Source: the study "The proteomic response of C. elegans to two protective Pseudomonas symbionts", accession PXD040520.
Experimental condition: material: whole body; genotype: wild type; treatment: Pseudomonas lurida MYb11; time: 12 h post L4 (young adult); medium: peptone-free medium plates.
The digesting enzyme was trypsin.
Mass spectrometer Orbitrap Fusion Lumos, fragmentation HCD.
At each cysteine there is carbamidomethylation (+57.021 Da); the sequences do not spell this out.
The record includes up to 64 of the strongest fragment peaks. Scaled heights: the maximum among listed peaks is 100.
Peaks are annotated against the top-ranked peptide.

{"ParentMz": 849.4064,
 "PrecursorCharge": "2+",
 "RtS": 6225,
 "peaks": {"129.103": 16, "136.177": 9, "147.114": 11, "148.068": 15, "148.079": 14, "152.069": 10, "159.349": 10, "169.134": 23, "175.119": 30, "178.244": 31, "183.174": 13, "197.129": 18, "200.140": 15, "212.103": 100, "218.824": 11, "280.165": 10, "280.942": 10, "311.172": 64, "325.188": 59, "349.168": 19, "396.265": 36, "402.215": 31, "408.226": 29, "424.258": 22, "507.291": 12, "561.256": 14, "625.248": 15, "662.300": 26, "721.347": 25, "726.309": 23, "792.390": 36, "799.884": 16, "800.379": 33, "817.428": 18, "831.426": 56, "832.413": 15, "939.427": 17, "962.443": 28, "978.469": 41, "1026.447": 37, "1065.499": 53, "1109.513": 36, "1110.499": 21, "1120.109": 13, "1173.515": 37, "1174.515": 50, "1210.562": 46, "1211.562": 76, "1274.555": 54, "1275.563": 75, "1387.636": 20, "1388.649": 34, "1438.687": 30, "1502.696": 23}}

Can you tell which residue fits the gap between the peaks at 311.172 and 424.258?
Gap 113.086: leucine or isoleucine (L/I), residue mass 113.084.

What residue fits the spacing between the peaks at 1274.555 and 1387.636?
Gap: 113.081 | Match: leucine or isoleucine (L/I) | Residue mass: 113.084

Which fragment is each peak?
147.114 → y_1 +K
349.168 → y_3 +SD
625.248 → y_5 +M[Oxidation]E
726.309 → y_6 +T
939.427 → y_8 +NV
1026.447 → y_9 +S
1173.515 → y_10 +F
1274.555 → y_11 +T
1387.636 → y_12 +I
799.884 → y_14(2+) +PN
197.129 → b_2 +VP
311.172 → b_3 +N
424.258 → b_4 +I
129.103 → y_1-H2O
561.256 → y_5-CH4SO
662.300 → y_6-CH4SO
962.443 → y_9-CH4SO
1109.513 → y_10-CH4SO
1210.562 → y_11-CH4SO
507.291 → b_5-H2O
169.134 → a_2
396.265 → a_4
325.188 → internal-PNI
1174.515 → y_10 isotope
1275.563 → y_11 isotope
1388.649 → y_12 isotope

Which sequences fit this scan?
{"VPNITFSNVTM[Oxidation]ESDK": "99%"}

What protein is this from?
Probable clathrin heavy chain 1 (chc-1, P34574), residues 20 to 34.